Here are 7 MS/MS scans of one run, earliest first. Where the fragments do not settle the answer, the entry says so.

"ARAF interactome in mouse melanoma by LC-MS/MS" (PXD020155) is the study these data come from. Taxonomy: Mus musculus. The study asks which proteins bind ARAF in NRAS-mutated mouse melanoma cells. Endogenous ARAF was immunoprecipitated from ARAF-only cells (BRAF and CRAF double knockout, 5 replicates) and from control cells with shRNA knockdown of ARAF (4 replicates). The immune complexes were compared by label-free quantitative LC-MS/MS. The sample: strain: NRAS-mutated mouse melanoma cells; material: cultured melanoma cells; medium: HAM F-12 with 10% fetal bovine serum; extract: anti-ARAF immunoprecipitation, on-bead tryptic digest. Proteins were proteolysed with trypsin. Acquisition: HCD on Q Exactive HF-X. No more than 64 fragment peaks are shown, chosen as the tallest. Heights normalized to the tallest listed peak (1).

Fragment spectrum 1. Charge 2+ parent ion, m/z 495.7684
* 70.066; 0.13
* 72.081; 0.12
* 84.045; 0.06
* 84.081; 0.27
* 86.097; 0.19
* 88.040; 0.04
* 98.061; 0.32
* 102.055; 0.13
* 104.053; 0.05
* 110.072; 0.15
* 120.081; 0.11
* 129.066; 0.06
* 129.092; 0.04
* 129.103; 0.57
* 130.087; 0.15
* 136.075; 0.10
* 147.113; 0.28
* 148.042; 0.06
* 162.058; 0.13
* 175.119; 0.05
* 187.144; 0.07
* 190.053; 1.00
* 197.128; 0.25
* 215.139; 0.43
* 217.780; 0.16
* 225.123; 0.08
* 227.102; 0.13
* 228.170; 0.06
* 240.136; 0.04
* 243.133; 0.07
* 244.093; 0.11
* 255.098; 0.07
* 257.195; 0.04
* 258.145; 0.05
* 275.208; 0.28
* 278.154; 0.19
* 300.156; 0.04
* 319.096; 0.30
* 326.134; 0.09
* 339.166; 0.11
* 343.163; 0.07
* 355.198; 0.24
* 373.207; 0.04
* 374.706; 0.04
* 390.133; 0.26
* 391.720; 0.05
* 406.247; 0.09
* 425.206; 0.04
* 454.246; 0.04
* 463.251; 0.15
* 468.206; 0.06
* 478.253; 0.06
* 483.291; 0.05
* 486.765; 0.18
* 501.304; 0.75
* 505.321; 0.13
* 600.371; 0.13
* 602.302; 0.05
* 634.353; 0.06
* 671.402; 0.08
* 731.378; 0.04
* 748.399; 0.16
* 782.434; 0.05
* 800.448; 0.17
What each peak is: 147.11 = y1; 278.15 = y2; 406.25 = y3; 505.32 = y4; 634.35 = y5; 748.40 = y6; 374.71 = y6++; 243.13 = b2; 129.10 = y1-H2O; 130.09 = y1-NH3; 731.38 = y6-NH3; 225.12 = b2-H2O; 339.17 = b3-H2O; 468.21 = b4-H2O; 102.06 = a1; 215.14 = a2; 486.77 = precursor-H2O++; 343.16 = internal NEV; 72.08 = V immonium; 84.05 = E-H2O immonium; 84.08 = K-NH3 immonium; 86.10 = L/I immonium; 104.05 = M immonium
Top candidate: EINEVKMK
Conf.: secure
Modifications: none
Formula: C42H75N11O14S

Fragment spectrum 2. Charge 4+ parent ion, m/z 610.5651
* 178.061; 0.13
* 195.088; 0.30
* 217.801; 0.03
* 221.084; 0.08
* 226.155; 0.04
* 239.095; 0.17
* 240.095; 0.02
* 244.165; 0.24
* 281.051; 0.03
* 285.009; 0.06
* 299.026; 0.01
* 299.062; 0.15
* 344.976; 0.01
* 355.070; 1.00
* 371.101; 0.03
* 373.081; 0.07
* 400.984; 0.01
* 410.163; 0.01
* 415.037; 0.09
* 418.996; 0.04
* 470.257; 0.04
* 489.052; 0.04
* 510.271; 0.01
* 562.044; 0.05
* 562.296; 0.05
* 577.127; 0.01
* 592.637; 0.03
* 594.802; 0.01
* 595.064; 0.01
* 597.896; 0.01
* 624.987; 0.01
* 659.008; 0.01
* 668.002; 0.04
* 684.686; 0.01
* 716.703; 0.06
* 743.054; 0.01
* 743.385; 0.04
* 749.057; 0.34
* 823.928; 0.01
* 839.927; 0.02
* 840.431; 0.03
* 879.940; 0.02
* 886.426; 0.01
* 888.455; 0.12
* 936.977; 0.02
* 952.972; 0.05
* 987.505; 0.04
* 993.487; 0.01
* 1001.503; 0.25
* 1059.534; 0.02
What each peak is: 244.17 = y2; 470.26 = y4; 716.70 = y19+++; 749.06 = y20+++; 562.04 = y20++++; 195.09 = b2; 510.27 = b13+++; 226.16 = y2-H2O; 562.30 = y20++++ M+1
Top candidate: GHPPTQILNREREPGSAEPEPK
Conf.: uncertain

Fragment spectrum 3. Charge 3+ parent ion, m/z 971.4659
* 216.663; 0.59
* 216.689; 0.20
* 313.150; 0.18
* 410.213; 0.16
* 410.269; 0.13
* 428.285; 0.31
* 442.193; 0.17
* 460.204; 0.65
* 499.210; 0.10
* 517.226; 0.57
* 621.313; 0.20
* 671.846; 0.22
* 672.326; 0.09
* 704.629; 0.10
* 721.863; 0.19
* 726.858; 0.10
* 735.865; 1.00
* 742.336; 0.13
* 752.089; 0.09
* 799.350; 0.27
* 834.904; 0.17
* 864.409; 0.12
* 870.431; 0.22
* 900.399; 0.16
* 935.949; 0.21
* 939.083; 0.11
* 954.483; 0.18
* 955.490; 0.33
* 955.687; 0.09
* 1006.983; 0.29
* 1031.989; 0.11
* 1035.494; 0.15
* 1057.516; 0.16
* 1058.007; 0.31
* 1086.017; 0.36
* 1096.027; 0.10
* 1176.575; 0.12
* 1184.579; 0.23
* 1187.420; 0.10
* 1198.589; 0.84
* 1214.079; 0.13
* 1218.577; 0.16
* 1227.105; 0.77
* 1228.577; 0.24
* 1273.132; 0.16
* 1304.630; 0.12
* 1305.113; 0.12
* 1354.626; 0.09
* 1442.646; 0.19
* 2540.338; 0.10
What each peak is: 460.20 = y5; 517.23 = y6; 742.34 = y8; 799.35 = y9; 900.40 = y10; 1442.65 = y16; 621.31 = b12++; 671.85 = b13++; 735.87 = b14++; 834.90 = b16++; 870.43 = b17++; 935.95 = b18++; 1006.98 = b20++; 1057.52 = b21++; 1086.02 = b22++; 1198.59 = b24++; 1227.11 = b25++; 442.19 = y5-H2O; 499.21 = y6-H2O; 726.86 = b14-H2O++; 1218.58 = b25-NH3++; 313.15 = internal PGGT
Top candidate: RSRVEEPGGTATTQPTAMAATGPQGPGTGE
Conf.: probable
Modifications: none
Formula: C118H194N38O46S

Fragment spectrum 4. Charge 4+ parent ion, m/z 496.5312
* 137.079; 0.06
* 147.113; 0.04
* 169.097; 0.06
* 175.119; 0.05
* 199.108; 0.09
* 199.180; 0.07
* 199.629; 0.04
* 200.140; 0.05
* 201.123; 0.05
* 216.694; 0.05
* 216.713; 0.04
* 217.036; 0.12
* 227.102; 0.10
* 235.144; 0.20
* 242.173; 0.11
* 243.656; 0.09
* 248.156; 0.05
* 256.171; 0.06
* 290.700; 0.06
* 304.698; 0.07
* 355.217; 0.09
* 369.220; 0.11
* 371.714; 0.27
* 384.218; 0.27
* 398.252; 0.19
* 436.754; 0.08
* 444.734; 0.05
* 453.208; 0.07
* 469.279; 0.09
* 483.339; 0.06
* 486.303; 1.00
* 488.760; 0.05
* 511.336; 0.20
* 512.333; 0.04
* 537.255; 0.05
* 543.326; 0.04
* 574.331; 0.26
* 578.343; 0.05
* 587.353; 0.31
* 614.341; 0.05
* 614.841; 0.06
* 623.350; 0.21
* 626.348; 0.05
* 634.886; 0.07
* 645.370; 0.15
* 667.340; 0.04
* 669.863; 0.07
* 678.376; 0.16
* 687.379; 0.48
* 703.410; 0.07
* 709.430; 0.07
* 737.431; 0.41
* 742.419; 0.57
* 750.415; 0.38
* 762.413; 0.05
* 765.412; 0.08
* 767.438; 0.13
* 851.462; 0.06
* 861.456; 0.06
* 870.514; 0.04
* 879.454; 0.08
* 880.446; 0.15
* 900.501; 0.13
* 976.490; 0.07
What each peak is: 175.12 = y1; 574.33 = y5; 645.37 = y6; 742.42 = y7; 371.71 = y7++; 870.51 = y8; 578.34 = y11++; 634.89 = y12++; 703.41 = y13++; 469.28 = y13+++; 235.14 = a2; 453.21 = internal SEVH
Top candidate: VYSEVHLTLAKPASVVNR
Conf.: probable
Modifications: none
Formula: C89H147N25O26
Likely co-fragmented peptide: LQRLPEYTPRTL (3+), giving 398.25 = b3; 486.30 = y4; 511.34 = b4; 587.35 = y5; 737.43 = b6; 750.42 = y6; 879.45 = y7

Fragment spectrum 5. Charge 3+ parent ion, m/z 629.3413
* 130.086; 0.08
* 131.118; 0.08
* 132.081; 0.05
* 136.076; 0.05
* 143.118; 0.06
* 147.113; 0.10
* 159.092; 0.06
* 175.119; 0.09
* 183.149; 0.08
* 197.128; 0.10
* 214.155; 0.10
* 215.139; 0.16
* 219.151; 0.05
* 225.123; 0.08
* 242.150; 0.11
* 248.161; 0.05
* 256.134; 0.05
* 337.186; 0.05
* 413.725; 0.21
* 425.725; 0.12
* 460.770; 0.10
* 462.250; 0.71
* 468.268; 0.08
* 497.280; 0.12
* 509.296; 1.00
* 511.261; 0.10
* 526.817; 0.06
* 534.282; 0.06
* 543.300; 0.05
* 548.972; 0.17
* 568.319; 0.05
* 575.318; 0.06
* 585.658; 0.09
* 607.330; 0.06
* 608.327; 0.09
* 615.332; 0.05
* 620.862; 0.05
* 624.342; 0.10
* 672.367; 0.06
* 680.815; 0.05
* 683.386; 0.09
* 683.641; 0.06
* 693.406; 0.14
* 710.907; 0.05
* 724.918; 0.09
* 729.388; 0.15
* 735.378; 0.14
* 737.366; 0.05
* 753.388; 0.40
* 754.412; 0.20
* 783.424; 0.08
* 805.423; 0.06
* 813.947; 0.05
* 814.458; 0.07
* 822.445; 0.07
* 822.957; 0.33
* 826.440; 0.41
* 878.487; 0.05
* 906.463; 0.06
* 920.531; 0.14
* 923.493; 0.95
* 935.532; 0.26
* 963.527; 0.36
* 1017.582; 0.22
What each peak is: 175.12 = y1; 575.32 = y5; 672.37 = y6; 729.39 = y7; 826.44 = y8; 413.73 = y8++; 923.49 = y9; 462.25 = y9++; 822.45 = y15++; 753.39 = b6; 425.73 = b7++; 963.53 = b8; 906.46 = y9-NH3; 225.12 = b2-H2O; 735.38 = b6-H2O; 783.42 = b15-NH3++; 215.14 = a2; 935.53 = a8; 511.26 = internal PREQ
Top candidate: ELPREQPLPPGPIGTER
Conf.: secure
Modifications: none
Formula: C83H136N24O26
Likely co-fragmented peptide: QLPPAALAPGAPR (2+), giving 242.15 = b2; 497.28 = y5; 568.32 = y6; 920.53 = y10; 1017.58 = y11

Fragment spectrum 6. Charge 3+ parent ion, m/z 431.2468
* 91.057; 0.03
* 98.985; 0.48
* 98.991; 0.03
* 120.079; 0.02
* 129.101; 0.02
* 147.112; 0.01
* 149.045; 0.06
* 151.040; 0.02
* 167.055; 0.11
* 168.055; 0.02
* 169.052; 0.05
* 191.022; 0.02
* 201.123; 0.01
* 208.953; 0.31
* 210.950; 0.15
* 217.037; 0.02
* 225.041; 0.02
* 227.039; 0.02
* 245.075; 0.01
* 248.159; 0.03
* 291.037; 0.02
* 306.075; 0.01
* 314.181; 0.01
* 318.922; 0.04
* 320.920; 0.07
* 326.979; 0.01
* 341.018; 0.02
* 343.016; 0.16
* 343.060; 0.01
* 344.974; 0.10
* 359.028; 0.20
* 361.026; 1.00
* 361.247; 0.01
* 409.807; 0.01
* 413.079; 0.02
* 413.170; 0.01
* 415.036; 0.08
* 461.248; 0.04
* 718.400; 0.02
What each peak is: 147.11 = y1; 248.16 = y2; 361.25 = y3; 718.40 = y6; 314.18 = b3; 461.25 = b4; 129.10 = y1-H2O; 120.08 = F immonium
Top candidate: KGQFIEDLITK
Conf.: probable
Modifications: none
Formula: C59H98N14O18

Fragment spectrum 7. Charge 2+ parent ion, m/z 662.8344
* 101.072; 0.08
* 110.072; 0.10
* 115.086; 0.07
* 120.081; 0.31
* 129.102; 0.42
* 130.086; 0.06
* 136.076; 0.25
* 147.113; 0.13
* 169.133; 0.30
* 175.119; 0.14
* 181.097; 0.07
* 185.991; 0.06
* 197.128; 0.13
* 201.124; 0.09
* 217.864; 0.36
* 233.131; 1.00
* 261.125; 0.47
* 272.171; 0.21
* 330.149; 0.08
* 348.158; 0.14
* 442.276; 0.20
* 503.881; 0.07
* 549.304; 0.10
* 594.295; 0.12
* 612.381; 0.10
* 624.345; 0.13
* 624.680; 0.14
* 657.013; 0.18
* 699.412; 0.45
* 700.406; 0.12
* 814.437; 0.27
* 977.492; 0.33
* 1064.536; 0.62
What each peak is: 175.12 = y1; 272.17 = y2; 442.28 = y4; 612.38 = y6; 699.41 = y7; 814.44 = y8; 977.49 = y9; 1064.54 = y10; 261.13 = b2; 348.16 = b3; 197.13 = b2-CH4SO; 330.15 = b3-H2O; 233.13 = a2; 201.12 = internal LS; 136.08 = Y immonium
Top candidate: M[Oxidation]LSYDSGIGLPR
Conf.: secure
Modifications: oxidation on M1
Formula: C57H93N15O19S